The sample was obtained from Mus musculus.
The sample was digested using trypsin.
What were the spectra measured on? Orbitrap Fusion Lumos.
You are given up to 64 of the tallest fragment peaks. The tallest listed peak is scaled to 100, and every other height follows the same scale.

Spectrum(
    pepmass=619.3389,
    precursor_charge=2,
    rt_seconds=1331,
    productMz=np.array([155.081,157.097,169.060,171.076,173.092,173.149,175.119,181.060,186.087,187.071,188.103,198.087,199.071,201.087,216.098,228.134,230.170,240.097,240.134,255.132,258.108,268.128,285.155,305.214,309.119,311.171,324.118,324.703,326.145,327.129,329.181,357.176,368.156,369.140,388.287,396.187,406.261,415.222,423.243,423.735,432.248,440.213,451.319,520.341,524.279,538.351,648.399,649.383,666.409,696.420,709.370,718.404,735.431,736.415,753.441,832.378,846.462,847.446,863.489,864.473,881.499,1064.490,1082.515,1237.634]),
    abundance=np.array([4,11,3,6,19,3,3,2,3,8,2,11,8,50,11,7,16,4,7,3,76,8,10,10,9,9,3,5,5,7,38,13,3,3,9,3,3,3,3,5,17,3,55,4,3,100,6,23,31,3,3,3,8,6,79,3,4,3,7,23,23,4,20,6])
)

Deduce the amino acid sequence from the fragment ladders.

For precursor m/z 619.3389 and charge 2+: neutral mass 1236.663 Da.

Take water plus a proton (19.018) as the start and read the y series from the C-terminus:
y1 451.319: +432.301 = K(+304.21)
y2 538.351: +87.032 = S
y3 666.409: +128.058 = Q
y4 753.441: +87.032 = S
y5 881.499: +128.058 = Q
Last y ion to MH+: 356.17 = an unread stretch

Take a proton (1.007) as the start and read the b series from the N-terminus:
b2 201.087: +200.080 = a gap that may be A + E (this step gives no order)
b3 258.108: +57.021 = G
b4 357.176: +99.068 = V

So far the sequence reads <gap 200.080>GVQSQSK(tmtpro), with masses in place of the unread parts.

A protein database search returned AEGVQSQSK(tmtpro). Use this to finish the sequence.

- AE: calculated 200.080, observed 200.080
Calculated mass 1236.663 Da; observed 1236.663 Da.

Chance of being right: 0.99
Explained peaks:
157.097  internal GV
169.060  internal EG-H2O
173.092  a2
187.071  internal EG
188.103  internal QS-CO
198.087  internal QS-H2O
201.087  b2
216.098  internal QS
228.134  internal VQ
240.097  b3-H2O
258.108  b3
285.155  internal GVQ
305.214  intact tag
329.181  a4
357.176  b4
432.248  y5-H2O^2
451.319  y1
520.341  y2-H2O
538.351  y2
648.399  y3-H2O
649.383  y3-NH3
666.409  y3
735.431  y4-H2O
736.415  y4-NH3
753.441  y4
863.489  y5-H2O
864.473  y5-NH3
881.499  y5